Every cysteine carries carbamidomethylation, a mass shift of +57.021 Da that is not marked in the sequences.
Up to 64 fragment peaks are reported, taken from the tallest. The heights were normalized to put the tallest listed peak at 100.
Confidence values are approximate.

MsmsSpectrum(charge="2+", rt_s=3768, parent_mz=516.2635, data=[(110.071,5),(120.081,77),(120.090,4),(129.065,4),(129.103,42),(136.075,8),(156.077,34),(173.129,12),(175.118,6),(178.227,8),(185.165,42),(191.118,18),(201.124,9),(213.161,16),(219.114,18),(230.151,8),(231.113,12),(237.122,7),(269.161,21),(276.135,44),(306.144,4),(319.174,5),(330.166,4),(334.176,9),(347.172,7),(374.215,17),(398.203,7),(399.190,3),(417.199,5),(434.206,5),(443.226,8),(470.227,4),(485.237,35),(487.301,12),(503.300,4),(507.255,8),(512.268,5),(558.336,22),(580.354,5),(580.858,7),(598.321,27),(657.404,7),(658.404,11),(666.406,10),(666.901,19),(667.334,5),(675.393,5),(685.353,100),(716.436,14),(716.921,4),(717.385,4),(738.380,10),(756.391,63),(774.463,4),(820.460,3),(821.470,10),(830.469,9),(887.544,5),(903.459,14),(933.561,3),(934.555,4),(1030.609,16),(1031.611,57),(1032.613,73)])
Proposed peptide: GAFASLSELH (very strong, 99%)
Modified residues: none; Molecular formula: C46H70N12O15; Calculated mass: 1030.5084 Da; Share of listed intensity explained: 52%; Neutral mass: 1030.512 Da; Specificity: one end was not made by the enzyme
Fragment matches: 685.353 y6, 120.081 immonium F, 756.391 y7, 276.135 b3, 485.237 y4, 156.077 y1, 598.321 y5, 269.161 y2, 219.114 internal AF, 191.118 internal AF-CO, 903.459 y8, 173.129 internal SL-CO, 738.380 y7-H2O, 334.176 y6-H2O++, 201.124 internal SL, 507.255 parent-H2O++, 443.226 y8-H2O++, 398.203 y3, 347.172 b4, 417.199 internal SLSE, 110.071 immonium H, 434.206 b5, 330.166 internal LSE, 129.065 b2, 306.144 internal FAS

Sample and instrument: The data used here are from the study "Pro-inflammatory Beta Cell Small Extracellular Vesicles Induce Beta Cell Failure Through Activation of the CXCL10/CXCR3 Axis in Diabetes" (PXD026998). Derived from Mus musculus. Sample conditions: strain: MIN6; material: small extracellular vesicles from beta cells. Digested with trypsin. MS instrument: Orbitrap Fusion Lumos | fragmentation: HCD.